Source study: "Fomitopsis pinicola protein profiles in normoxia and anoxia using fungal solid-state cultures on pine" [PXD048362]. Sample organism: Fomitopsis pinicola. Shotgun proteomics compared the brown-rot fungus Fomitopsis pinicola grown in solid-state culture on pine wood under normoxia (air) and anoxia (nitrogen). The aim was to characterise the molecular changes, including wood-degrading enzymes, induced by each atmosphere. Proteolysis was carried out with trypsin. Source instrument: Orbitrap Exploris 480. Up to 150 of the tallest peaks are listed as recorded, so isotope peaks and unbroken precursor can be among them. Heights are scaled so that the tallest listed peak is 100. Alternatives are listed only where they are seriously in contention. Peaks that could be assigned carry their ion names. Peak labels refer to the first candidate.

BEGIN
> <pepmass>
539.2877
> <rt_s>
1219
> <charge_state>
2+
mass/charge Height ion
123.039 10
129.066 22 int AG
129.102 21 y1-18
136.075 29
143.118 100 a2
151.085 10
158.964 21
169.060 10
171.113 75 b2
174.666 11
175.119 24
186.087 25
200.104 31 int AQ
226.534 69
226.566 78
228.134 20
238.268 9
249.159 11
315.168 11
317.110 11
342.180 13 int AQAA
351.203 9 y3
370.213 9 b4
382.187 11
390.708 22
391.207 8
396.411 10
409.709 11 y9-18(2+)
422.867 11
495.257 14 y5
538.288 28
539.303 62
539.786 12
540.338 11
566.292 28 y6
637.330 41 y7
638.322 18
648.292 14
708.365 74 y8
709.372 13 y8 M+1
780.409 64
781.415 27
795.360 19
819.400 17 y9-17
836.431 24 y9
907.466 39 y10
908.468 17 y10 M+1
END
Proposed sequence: AVAQAAAGSGFK [very high, 99%]
PTMs: none; Formula: C47H76N14O15; Theoretical neutral mass: 1076.5615 Da; Precursor error: -0.6 ppm; Protein match: Aldehyde dehydrogenase domain-containing protein (FOMPIDRAFT_101659, S8F5X6); Neutral mass: 1076.561 Da